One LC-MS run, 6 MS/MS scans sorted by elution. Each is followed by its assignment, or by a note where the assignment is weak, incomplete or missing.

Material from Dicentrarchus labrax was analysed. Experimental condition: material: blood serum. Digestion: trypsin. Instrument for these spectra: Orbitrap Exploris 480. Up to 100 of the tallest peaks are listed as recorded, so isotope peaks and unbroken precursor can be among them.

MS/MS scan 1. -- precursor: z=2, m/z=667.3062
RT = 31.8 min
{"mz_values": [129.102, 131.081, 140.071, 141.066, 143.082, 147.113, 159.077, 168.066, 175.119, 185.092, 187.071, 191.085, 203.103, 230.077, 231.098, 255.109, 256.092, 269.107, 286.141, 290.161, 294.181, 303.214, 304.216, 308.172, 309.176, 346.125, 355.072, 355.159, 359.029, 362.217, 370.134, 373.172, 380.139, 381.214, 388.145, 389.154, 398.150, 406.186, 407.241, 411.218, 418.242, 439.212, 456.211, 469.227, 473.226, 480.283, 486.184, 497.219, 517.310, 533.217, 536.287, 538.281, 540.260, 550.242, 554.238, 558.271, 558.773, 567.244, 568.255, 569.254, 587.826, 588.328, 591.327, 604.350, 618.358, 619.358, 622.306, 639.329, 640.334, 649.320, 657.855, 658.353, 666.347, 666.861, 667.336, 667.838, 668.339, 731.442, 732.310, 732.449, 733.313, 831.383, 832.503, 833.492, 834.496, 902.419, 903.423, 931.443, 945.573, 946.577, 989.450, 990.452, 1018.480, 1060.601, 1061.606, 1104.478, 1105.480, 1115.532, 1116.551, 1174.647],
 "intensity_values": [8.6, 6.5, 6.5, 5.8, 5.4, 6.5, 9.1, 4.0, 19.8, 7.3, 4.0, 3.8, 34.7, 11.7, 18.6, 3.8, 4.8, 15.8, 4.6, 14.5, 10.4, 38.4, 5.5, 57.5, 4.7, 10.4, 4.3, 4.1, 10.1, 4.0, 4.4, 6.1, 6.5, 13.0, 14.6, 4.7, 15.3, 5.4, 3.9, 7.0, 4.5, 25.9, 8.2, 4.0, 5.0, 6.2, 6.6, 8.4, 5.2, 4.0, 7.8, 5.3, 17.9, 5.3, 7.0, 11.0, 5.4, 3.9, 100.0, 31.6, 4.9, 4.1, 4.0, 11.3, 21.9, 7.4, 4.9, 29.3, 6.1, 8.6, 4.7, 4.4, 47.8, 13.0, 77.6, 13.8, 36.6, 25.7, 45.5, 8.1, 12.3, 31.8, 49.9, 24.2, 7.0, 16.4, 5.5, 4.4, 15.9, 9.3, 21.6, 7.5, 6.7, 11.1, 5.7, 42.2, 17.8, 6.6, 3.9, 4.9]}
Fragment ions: 175.119: y_1, 191.085: a_2, 558.271: y_11²⁺, 558.773: y_11²⁺ isotope, 931.443: y_9, 1018.480: y_10, 1115.532: y_11
Best match: SMPSDSDSAAPLR (prob. 0.55)

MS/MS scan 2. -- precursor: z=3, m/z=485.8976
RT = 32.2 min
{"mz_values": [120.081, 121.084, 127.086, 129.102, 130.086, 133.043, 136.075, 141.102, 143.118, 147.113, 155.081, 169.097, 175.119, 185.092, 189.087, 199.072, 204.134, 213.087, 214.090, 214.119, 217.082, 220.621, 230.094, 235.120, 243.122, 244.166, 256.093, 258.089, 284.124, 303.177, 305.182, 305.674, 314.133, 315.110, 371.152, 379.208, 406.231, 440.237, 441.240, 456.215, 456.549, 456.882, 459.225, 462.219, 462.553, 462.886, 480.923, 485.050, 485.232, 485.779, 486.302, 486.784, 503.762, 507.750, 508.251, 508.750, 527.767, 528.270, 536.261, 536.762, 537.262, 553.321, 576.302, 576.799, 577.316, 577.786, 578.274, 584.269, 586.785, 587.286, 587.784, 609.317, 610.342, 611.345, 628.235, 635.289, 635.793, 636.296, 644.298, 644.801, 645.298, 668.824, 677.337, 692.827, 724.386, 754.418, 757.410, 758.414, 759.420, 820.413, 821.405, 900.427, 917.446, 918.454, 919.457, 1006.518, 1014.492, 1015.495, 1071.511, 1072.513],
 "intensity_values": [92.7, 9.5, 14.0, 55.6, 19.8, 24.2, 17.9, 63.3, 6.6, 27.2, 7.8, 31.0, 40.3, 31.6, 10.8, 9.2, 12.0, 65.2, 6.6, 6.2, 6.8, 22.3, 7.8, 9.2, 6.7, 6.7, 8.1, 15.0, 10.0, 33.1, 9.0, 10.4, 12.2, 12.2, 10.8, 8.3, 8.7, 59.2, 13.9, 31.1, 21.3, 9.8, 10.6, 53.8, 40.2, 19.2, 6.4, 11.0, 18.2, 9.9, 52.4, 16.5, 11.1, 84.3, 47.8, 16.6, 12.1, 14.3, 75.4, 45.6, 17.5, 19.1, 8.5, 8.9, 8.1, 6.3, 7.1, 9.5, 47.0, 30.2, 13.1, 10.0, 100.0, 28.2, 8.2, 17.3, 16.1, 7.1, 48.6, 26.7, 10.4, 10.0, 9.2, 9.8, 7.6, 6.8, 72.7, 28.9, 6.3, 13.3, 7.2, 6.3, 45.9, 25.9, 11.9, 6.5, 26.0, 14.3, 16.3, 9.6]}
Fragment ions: 120.081: immonium F, 121.084: immonium F isotope, 127.086: int. GP-CO, 133.043: immonium C(cam), 141.102: a_2, 155.081: int. GP, 169.097: b_2, 175.119: y_1, 185.092: int. PD-CO, 189.087: int. DT-CO, 199.072: int. DT-H2O, 213.087: int. PD, 214.090: int. PD isotope, 217.082: int. DT, 220.621: y_3²⁺, 230.094: int. PC(cam)-CO, 258.089: int. PC(cam), 284.124: b_3, 303.177: y_2, 305.674: y_5²⁺, 314.133: int. PDT, 315.110: int. GPC(cam), 379.208: y_6²⁺, 440.237: y_3, 441.240: y_3 isotope, 459.225: y_7²⁺, 462.219: y_12³⁺, 462.553: y_12³⁺ isotope, 462.886: y_12³⁺ 2nd isotope, 507.750: y_8²⁺, 508.251: y_8²⁺ isotope, 508.750: y_8²⁺ 2nd isotope, 536.261: y_9²⁺, 536.762: y_9²⁺ isotope, 537.262: y_9²⁺ 2nd isotope, 553.321: y_4, 578.274: y_10-NH3²⁺, 586.785: y_10²⁺, 587.286: y_10²⁺ isotope, 587.784: y_10²⁺ 2nd isotope, 610.342: y_5, 611.345: y_5 isotope, 628.235: int. PDTGPC(cam), 635.289: y_11-H2O²⁺, 635.793: y_11-H2O²⁺ isotope, 636.296: y_11-H2O²⁺ 2nd isotope, 644.298: y_11²⁺, 644.801: y_11²⁺ isotope, 645.298: y_11²⁺ 2nd isotope, 692.827: y_12²⁺, 757.410: y_6, 758.414: y_6 isotope, 759.420: y_6 2nd isotope, 917.446: y_7, 918.454: y_7 isotope, 919.457: y_7 2nd isotope, 1014.492: y_8, 1015.495: y_8 isotope, 1071.511: y_9, 1072.513: y_9 isotope
Best match: APDTGPC(cam)FGLHQR (prob. 0.99)

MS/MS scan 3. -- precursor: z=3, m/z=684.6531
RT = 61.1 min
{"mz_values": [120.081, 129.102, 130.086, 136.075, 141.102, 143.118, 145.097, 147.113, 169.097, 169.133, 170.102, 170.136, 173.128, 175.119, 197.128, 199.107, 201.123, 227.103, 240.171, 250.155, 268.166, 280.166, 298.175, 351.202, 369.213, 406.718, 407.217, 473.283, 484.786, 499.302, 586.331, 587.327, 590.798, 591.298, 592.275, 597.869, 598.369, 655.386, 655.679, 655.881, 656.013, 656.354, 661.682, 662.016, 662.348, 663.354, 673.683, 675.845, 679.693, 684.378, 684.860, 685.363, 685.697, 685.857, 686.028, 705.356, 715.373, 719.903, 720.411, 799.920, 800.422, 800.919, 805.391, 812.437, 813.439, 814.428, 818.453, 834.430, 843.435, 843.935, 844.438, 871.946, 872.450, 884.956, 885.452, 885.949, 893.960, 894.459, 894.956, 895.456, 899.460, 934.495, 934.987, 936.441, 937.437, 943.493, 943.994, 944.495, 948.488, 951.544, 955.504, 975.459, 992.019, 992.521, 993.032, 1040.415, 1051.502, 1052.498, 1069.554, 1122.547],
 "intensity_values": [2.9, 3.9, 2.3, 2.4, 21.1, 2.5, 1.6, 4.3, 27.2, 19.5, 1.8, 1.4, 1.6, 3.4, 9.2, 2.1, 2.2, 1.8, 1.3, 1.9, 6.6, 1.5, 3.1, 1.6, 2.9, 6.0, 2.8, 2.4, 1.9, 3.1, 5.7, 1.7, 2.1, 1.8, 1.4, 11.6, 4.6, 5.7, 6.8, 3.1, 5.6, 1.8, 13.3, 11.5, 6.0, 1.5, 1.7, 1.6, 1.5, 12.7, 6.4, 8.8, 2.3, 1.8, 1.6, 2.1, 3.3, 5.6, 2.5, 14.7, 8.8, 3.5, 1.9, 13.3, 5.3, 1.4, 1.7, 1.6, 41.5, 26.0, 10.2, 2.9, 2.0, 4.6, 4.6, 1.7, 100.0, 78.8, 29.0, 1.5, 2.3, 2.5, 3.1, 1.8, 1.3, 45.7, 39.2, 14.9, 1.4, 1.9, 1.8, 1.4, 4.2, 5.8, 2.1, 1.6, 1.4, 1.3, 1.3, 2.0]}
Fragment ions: 120.081: immonium F, 136.075: immonium Y, 175.119: y_1, 250.155: y_4²⁺, 406.718: y_7²⁺, 407.217: y_7²⁺ isotope, 499.302: y_4, 586.331: y_5, 715.373: y_6, 812.437: y_7, 813.439: y_7 isotope, 899.460: y_8, 1040.415: b_8
Best match: TYFSHW(ox)SDLSPESPQVR (prob. 0.30) or TYFSH(ox)WSDLSPESPQVR (prob. 0.05)
The fragments leave the site open.

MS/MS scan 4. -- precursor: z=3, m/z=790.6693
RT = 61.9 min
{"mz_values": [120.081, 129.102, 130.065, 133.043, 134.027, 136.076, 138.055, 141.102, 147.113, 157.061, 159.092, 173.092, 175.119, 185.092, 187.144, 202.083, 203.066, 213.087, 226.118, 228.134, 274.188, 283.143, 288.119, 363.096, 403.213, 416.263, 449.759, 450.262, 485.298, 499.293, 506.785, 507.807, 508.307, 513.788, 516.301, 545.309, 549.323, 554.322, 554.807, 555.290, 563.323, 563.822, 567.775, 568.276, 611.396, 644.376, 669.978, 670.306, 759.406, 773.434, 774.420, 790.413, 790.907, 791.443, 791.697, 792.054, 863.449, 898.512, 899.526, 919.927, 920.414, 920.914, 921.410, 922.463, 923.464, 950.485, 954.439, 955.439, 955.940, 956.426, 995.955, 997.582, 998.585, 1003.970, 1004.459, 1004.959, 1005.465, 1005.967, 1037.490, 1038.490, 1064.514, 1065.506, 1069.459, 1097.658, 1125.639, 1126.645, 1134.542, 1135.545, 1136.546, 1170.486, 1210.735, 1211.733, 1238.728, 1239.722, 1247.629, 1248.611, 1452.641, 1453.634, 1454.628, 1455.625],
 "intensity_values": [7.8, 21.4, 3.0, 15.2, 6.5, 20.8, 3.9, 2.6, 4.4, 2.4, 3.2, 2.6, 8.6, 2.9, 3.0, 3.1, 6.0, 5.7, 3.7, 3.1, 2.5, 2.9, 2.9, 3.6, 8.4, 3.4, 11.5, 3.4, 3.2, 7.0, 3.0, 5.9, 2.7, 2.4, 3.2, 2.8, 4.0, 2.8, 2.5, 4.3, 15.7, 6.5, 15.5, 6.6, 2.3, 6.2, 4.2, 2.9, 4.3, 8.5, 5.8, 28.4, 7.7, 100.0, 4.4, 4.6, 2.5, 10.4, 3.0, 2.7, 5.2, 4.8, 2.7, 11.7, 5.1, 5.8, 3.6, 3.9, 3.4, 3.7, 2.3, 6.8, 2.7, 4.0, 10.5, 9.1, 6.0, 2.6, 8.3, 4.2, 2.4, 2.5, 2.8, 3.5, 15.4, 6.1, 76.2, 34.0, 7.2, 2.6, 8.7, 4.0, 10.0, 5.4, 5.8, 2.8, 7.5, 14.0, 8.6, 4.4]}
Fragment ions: 133.043: immonium C(cam), 136.076: immonium Y, 159.092: immonium W, 175.119: y_1, 203.066: b_2, 363.096: b_3, 403.213: y_3, 516.301: y_4, 669.978: y_17³⁺, 920.414: y_15²⁺, 920.914: y_15²⁺ isotope, 921.410: y_15²⁺ 2nd isotope, 995.955: y_17-NH3²⁺, 1004.459: y_17²⁺, 1004.959: y_17²⁺ isotope, 1005.465: y_17²⁺ 2nd isotope, 1005.967: y_17²⁺ 3rd isotope, 1452.641: y_11
Best match: SDC(cam)PAGSN(deam)KPWTDC(cam)NYLPMR (prob. 0.80)

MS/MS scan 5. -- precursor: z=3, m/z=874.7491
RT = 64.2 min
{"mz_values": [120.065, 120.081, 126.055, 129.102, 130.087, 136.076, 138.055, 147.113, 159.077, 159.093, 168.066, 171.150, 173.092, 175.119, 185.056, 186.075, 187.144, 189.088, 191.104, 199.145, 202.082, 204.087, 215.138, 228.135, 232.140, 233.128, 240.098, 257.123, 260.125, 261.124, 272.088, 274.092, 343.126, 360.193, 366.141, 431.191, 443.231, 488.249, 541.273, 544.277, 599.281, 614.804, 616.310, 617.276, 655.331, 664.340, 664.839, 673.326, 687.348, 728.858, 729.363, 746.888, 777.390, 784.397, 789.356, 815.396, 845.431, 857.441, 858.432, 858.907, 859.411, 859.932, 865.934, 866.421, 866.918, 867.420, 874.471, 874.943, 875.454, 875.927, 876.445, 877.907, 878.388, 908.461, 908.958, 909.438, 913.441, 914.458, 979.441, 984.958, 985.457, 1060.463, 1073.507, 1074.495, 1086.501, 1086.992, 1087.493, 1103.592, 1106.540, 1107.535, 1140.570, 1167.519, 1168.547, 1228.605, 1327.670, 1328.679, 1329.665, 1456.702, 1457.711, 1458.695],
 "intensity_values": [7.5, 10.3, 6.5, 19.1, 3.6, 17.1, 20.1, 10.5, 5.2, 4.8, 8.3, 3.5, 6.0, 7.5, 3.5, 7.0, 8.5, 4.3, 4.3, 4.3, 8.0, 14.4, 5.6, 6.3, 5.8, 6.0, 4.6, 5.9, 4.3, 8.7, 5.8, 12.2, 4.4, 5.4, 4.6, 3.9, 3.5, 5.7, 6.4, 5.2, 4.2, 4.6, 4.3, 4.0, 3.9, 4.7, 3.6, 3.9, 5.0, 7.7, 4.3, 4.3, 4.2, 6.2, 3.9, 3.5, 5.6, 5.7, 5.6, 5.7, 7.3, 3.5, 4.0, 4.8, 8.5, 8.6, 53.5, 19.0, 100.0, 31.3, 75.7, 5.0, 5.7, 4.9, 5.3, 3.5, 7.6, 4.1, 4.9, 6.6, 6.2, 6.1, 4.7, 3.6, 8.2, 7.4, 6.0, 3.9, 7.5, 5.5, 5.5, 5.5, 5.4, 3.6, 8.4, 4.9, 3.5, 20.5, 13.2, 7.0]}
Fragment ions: 120.065: y_1, 136.076: immonium Y, 173.092: y_2-H2O, 189.088: b_2, 191.104: y_2, 260.125: y_3-H2O, 360.193: int. PYV, 431.191: b_4, 443.231: int. SQNL, 544.277: b_5, 614.804: b_11²⁺, 616.310: int. PYVQQ, 655.331: b_12-H2O²⁺, 664.340: b_12²⁺, 664.839: b_12²⁺ isotope, 673.326: b_6, 687.348: int. PYVQQA, 728.858: b_13²⁺, 729.363: b_13²⁺ isotope, 777.390: b_14²⁺, 789.356: y_8-H2O, 815.396: b_8, 858.907: b_15²⁺, 859.411: b_15²⁺ isotope, 908.461: b_16²⁺, 908.958: b_16²⁺ isotope, 1106.540: b_20-H2O²⁺, 1228.605: b_11, 1327.670: b_12, 1328.679: b_12 isotope, 1456.702: b_13, 1457.711: b_13 isotope
Best match: TSQNLEAAREQVEPYVQQASDSAT (prob. 0.99)

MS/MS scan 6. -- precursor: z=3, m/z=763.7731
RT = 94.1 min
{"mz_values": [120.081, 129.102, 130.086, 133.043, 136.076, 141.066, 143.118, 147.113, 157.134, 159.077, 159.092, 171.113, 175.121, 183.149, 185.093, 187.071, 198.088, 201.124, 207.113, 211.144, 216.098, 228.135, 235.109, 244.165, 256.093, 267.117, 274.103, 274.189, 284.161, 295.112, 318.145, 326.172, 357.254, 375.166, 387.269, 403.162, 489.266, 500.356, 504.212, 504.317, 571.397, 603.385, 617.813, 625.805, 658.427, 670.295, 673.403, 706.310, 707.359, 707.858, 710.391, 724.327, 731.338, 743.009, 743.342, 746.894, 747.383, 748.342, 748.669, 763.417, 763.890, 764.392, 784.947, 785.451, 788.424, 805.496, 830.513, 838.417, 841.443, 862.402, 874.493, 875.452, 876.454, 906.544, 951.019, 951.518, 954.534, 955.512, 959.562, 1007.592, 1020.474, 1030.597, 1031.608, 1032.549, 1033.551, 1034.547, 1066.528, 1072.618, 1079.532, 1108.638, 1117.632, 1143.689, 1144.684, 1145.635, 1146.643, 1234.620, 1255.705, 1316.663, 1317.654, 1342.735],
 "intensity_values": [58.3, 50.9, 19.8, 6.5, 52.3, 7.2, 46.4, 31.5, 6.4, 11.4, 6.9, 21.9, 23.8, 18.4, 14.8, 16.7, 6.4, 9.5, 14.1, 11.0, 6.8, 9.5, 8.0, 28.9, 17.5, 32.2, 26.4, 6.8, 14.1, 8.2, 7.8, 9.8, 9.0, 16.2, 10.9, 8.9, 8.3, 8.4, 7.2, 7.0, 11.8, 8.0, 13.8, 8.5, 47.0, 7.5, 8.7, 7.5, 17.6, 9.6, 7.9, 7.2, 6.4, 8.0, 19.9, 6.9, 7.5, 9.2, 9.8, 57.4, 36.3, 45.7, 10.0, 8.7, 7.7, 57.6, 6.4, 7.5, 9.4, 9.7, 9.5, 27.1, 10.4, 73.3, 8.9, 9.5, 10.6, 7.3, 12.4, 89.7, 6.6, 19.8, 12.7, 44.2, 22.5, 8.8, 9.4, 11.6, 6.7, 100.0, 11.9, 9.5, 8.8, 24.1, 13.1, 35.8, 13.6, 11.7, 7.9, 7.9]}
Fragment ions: 120.081: immonium F, 129.102: y_1-H2O, 130.086: y_1-NH3, 147.113: y_1, 244.165: y_2, 357.254: y_3, 504.317: y_4, 603.385: y_5, 830.513: y_7, 874.493: b_7, 959.562: y_8, 1030.597: y_9, 1031.608: y_9 isotope, 1032.549: b_9, 1033.551: b_9 isotope, 1034.547: b_9 2nd isotope, 1117.632: a_10, 1143.689: y_10, 1144.684: y_10 isotope, 1145.635: b_10, 1146.643: b_10 isotope
Best match: FRQLSLETGILAENIVFLPK with an M+1 precursor (prob. 0.99)